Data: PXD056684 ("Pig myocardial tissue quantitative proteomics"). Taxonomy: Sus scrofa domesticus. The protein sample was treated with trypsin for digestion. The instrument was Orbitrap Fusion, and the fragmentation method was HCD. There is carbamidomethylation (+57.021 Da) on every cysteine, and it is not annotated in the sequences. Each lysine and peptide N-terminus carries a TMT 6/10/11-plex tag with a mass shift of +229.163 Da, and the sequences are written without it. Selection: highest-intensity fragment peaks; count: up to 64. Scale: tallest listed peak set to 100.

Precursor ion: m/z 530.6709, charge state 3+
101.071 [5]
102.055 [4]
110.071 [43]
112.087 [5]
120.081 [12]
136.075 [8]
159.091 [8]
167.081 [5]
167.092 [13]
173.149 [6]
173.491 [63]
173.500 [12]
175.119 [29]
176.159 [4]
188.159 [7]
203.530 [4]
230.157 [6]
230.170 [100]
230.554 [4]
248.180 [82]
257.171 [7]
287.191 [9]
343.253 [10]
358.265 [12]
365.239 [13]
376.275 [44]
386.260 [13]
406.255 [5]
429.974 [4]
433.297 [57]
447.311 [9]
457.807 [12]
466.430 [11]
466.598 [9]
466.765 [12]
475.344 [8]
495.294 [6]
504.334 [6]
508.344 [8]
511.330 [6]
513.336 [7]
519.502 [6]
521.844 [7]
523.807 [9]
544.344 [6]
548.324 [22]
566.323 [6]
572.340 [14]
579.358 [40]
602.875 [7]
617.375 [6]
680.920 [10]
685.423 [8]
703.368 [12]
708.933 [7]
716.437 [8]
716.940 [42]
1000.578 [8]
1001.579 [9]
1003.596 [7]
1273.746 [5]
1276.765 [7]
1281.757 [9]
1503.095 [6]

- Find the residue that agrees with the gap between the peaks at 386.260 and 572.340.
  The interval measures 186.080 and matches tryptophan (W), residue mass 186.079.

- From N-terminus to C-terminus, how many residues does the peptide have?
  Number of residues: 8.

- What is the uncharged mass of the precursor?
  Taking the proton mass 1.00728 off the m/z and then multiplying by 3 gives 1588.991 Da.

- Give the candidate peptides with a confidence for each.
    GVWLKN(deam)GK [99%]

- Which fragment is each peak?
  imm. W = 159.091, tag ion = 230.170, b1 = 287.191, a2 = 358.265, y1 = 376.275, b2 = 386.260, y2 = 433.297, b5-NH3++ = 513.336, b5++ = 521.844, a3 = 544.344, y3 = 548.324, b3 = 572.340, b6++ = 579.358, y6++ = 602.875, b4 = 685.423

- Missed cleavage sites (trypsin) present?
  1, C-terminal to K5.

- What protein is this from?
  Myosin-binding protein C, cardiac-type (A0A8D1JYK6), residues 730 to 737; the same sequence is also encoded elsewhere (other genes: 28).